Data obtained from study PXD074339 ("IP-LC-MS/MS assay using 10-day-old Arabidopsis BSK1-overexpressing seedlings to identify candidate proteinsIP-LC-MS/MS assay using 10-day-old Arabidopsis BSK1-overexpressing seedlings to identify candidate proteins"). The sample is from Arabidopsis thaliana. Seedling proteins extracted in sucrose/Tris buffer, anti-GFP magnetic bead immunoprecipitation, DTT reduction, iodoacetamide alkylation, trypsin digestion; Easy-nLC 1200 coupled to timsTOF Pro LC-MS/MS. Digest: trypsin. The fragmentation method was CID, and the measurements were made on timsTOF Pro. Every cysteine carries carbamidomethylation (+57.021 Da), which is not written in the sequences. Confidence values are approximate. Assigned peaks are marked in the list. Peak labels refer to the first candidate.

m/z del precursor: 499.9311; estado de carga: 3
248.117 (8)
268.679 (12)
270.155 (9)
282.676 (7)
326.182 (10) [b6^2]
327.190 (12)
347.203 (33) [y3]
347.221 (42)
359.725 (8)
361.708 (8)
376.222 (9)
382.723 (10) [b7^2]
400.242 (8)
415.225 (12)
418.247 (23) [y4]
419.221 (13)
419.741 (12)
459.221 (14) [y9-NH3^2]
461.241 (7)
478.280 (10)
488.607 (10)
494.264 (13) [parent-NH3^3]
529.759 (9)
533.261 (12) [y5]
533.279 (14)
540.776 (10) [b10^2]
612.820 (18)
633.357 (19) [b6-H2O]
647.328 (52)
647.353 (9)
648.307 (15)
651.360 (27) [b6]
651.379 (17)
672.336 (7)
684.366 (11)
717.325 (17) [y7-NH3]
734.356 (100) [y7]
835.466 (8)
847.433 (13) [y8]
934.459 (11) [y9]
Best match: KQHGISISNDAATR
Estimated probability: 90%
Monoisotopic mass: 1496.7696 Da; Precursor error: +1.3 ppm; Matched intensity: 47%; Bond coverage: 6 of 13; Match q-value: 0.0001